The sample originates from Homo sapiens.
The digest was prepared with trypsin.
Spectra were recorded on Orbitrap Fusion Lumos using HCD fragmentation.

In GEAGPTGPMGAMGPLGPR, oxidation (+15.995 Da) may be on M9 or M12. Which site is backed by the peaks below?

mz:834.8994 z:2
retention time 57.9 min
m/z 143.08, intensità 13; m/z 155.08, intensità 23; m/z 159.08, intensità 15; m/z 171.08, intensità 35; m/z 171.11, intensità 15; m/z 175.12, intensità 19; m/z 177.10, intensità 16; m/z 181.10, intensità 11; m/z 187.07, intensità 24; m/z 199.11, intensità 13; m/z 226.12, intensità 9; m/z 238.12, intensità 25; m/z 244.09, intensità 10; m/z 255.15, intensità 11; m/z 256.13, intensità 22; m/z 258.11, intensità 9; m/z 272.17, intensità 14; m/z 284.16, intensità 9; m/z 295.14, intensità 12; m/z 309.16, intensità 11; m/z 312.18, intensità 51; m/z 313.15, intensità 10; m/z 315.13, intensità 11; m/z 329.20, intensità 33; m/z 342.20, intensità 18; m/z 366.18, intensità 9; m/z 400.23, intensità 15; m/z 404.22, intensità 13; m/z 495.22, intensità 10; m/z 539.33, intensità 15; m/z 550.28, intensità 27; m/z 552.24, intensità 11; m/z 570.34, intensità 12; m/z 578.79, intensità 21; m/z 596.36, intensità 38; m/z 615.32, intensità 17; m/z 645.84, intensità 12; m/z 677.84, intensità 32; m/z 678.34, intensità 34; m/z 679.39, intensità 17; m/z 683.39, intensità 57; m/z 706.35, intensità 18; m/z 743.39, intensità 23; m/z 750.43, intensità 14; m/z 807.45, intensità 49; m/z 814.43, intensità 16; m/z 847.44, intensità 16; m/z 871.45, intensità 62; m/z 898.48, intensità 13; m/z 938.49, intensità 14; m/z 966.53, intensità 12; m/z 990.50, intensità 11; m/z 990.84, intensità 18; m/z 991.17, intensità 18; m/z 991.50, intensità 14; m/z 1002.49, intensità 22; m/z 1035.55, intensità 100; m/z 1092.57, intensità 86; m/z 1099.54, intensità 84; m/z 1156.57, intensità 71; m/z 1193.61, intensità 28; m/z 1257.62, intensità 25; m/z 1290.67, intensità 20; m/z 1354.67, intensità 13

GEAGPTGPMGAM[Oxidation]GPLGPR, with M12 as the site. The signal assigned to y7 at 743.39, y8 at 814.43 and y9 at 871.45 is compatible with M12 and not with M9.

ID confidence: secure, 99%
Assigned peaks: 155.08 is int. GP, 159.08 is a2, 171.11 is int. LG, 175.12 is y1, 181.10 is int. PT-H2O, 187.07 is b2, 199.11 is int. PT, 226.12 is int. AGP, 238.12 is int. GPT-H2O, 255.15 is y2-NH3, 256.13 is int. GPT, 258.11 is b3, 272.17 is y2, 313.15 is int. GPTG, 315.13 is b4, 329.20 is y3, 495.22 is b6-H2O, 539.33 is y5, 550.28 is y11++, 552.24 is b7-H2O, 578.79 is y12++, 596.36 is y6, 645.84 is y14-CH4SO++, 677.84 is y14++, 678.34 is y14++ isotope, 679.39 is y7-CH4SO, 706.35 is y15++, 743.39 is y7, 750.43 is y8-CH4SO, 807.45 is y9-CH4SO, 814.43 is y8, 871.45 is y9, 938.49 is y10-CH4SO, 1002.49 is y10, 1035.55 is y11-CH4SO, 1092.57 is y12-CH4SO, 1099.54 is y11, 1156.57 is y12, 1193.61 is y13-CH4SO, 1257.62 is y13, 1290.67 is y14-CH4SO, 1354.67 is y14